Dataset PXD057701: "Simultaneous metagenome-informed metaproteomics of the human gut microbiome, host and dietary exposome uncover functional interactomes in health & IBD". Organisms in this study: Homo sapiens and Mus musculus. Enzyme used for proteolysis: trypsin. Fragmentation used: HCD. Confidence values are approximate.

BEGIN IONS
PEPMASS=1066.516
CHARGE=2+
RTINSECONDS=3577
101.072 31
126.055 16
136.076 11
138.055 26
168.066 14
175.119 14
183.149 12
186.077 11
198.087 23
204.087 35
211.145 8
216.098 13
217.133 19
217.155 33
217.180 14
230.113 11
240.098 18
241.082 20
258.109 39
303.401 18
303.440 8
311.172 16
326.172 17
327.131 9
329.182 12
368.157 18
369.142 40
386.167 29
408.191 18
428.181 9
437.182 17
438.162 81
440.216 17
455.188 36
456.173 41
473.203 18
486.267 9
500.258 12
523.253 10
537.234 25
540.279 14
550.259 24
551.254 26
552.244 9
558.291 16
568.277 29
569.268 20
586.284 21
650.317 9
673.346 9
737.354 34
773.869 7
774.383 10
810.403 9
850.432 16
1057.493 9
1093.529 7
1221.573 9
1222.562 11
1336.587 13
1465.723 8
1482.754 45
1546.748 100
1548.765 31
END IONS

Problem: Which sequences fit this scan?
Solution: QEQSLPIDENQLSLEM[Oxidation]NK
Posterior probability: 99%

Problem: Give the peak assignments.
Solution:
y3: 408.19
y4: 537.23
y5: 650.32
y6: 737.35
y7: 850.43
y10: 1221.57
y11: 1336.59
y13: 1546.75
y13^2: 773.87
b2: 258.11
b3: 386.17
b4: 473.20
b5: 586.28
y6-CH4SO: 673.35
b2-H2O: 240.10
b2-NH3: 241.08
b3-H2O: 368.16
b3-NH3: 369.14
b4-H2O: 455.19
b4-NH3: 456.17
b5-H2O: 568.28
a1: 101.07
a2: 230.11
a5: 558.29
precursor-H2O^2: 1057.49
int. LP-CO: 183.15
int. QS-H2O: 198.09
int. LP: 211.15
int. QS: 216.10
int. QSL-H2O: 311.17
int. PID: 326.17
int. QSL: 329.18

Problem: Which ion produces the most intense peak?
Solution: The ion y13 accounts for m/z 1546.748: the last 13 residues (PIDENQLSLEMNK), charge 1+.

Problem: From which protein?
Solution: Neprilysin (Mme, Q61391, Mus musculus), residues 258 to 275.